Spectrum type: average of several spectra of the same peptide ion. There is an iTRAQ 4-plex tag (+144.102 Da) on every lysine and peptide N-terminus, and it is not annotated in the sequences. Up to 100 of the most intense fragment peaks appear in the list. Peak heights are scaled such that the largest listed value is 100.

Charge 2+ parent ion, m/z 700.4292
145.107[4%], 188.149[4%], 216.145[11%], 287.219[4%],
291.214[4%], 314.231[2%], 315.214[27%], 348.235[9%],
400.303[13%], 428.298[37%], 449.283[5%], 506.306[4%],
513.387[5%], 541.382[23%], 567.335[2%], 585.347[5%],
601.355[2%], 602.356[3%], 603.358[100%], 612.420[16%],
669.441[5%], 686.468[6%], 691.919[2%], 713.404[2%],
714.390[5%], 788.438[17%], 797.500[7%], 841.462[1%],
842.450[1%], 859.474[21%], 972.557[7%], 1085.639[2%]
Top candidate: AVLIAGQPGTGK (secure, 99%)
Modified residues: only the fixed ones; Elemental formula: C57[13C]6H110N16[15N]2O17; Calculated mass: 1398.8438 Da; Explained intensity: 96%; Stretches of unproven order: none
Annotation:
| m/z | ion |
|---|---|
| 145.107 | whole tag |
| 188.149 | a1 |
| 216.145 | b1 |
| 287.219 | a2 |
| 291.214 | y1 |
| 315.214 | b2 |
| 348.235 | y2 |
| 400.303 | a3 |
| 428.298 | b3 |
| 449.283 | y3 |
| 506.306 | y4 |
| 513.387 | a4 |
| 541.382 | b4 |
| 585.347 | y5-H2O |
| 603.358 | y5 |
| 612.420 | b5 |
| 669.441 | b6 |
| 691.919 | precursor-NH3 2+ |
| 713.404 | y6-H2O |
| 714.390 | y6-NH3 |
| 788.438 | y7 |
| 797.500 | b7 |
| 841.462 | y8-H2O |
| 842.450 | y8-NH3 |
| 859.474 | y8 |
| 972.557 | y9 |
| 1085.639 | y10 |

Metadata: The sample was obtained from Plasmodium falciparum. Note that fragmentation was by HCD.